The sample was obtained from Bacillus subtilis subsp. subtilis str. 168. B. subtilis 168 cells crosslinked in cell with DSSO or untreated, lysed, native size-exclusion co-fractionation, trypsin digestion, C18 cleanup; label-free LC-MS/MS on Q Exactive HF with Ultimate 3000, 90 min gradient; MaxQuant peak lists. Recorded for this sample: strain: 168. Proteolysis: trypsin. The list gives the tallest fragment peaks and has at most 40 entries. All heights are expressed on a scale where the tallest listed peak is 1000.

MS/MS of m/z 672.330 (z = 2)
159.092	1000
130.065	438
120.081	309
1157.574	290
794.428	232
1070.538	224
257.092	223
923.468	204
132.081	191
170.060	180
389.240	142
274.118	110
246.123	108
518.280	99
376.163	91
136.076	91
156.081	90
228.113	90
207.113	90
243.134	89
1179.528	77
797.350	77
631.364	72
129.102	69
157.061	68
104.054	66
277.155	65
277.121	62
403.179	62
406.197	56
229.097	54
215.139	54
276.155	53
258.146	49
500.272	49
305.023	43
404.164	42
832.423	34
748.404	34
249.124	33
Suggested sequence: WSFEYLELEK
Est. probability: 99%
Runners-up: none
Modifications: none | Formula: C65H90N12O19 | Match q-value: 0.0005 | From protein: Type II restriction enzyme BsuMI component YdiS (ydiS, O34885) | Position in protein: 221-230 | Species: Bacillus subtilis | Order not fixed by the main ion series: E9-K10
What each peak is:
immonium W 159.092
immonium F 120.081
y(9) 1157.574
y(6) 794.428
y(8) 1070.538
y(7) 923.468
y(3) 389.240
b(2) 274.118
a(2) 246.123
y(4) 518.280
immonium Y 136.076
internal-LE 243.134
b(9)-18 1179.528
y(5) 631.364
y(1)-18 129.102
internal-YL 277.155
b(3)-18 403.179
internal-EYL 406.197
internal-LE-28 215.139
y(2) 276.155
y(2)-18 258.146
y(4)-18 500.272